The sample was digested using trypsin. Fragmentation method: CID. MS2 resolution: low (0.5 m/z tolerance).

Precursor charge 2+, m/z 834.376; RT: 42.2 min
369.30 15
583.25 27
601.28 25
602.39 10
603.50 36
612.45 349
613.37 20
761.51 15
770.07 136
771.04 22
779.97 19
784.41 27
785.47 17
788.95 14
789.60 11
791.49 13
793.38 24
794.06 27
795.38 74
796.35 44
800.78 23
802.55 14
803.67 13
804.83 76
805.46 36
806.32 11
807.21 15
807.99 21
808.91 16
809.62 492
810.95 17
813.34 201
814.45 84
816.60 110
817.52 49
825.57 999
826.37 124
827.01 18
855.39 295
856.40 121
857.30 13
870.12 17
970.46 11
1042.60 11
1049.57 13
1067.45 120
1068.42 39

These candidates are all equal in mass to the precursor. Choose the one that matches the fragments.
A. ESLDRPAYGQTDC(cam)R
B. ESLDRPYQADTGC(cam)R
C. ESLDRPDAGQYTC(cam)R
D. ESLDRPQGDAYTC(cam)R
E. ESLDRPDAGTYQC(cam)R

E. b and y ions matched in the spectrum: 5 for A, 6 for B, 8 for C, 7 for D and 10 for E.

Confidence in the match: 0.99
Peak labels:
784.41,y_6
855.39,y_7
1067.45,y_9
612.45,y_10++
770.07,y_13++
601.28,b_5
813.34,b_7
583.25,b_5-H2O
795.38,b_7-H2O
825.57,precursor-H2O++
602.39,b_5 13C
785.47,y_6 13C
814.45,b_7 13C
856.40,y_7 13C
1068.42,y_9 13C